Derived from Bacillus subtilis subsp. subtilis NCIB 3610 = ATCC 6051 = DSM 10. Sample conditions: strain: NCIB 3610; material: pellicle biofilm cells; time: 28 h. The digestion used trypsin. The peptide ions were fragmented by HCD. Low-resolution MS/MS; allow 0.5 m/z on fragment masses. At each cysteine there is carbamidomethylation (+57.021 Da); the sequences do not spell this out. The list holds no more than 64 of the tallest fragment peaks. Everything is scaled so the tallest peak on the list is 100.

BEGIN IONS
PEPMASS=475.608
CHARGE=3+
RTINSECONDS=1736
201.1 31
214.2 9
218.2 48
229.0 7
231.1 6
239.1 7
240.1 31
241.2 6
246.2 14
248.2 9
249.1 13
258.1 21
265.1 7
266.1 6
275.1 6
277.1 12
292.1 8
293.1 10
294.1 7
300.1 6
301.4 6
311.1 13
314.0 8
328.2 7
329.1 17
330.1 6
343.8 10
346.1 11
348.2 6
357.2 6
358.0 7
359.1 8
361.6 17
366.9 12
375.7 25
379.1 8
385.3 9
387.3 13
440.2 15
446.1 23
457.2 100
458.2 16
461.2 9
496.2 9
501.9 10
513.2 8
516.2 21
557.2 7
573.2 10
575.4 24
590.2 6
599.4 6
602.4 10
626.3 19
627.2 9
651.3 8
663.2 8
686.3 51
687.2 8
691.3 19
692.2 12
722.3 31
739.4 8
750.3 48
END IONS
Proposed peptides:
#1 KIEDSLLLQHTK (85%)
PTMs: none; Calculated monoisotopic mass: 1423.8035 Da; Matched intensity: 27%; Taxon: Bacillus subtilis; Measured neutral mass: 1423.802 Da; Stretches of unproven order: K1-S5, T11-K12
Marked peaks:
a_2	214.2
y_2	248.2
y_8^3 or y_5^2	314.0
b_6^2	343.8
y_3	385.3
b_8^2	457.2
y_4	513.2
b_5	573.2
y_5	626.3
y_5 isotope	627.2
b_6	686.3
b_6 isotope	687.2
y_6	739.4